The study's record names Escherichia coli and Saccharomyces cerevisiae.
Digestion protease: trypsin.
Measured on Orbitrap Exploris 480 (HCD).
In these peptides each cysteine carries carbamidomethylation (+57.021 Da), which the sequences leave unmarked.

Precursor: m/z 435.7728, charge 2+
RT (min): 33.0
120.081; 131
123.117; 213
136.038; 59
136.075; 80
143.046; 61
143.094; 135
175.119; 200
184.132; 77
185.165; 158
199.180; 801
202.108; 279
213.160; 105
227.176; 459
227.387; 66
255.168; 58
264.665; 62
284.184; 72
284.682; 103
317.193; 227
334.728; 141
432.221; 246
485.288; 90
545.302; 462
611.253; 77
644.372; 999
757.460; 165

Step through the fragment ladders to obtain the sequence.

Precursor neutral mass is 869.531 Da (m/z 435.7728, charge state 2+).

y series from the C-terminal end, starting value H2O + H+ (19.018):
y1 175.119: +156.101 = R
y3 317.193: +142.074 = perhaps A + A
y4 432.221: +115.028 = D
y5 545.302: +113.081 = L/I
y6 644.372: +99.070 = V
y7 757.460: +113.088 = L/I
From the last y ion up to MH+: 113.08 = L/I

Together the steps give LLVLD[142.074 Da]R, with each open stretch written as its mass. Read L as L or I.

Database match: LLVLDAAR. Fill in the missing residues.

The gap of 142.074 is AA, calculated 142.074.
Total: 869.533 Da calculated, 869.531 Da from the precursor.

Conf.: 0.99
Annotation:
y6	644.372
a2	199.180
y5	545.302
b2	227.176
y4	432.221
y3	317.193
y1	175.119
y7	757.460
LV-CO internal	185.165
LV internal	213.160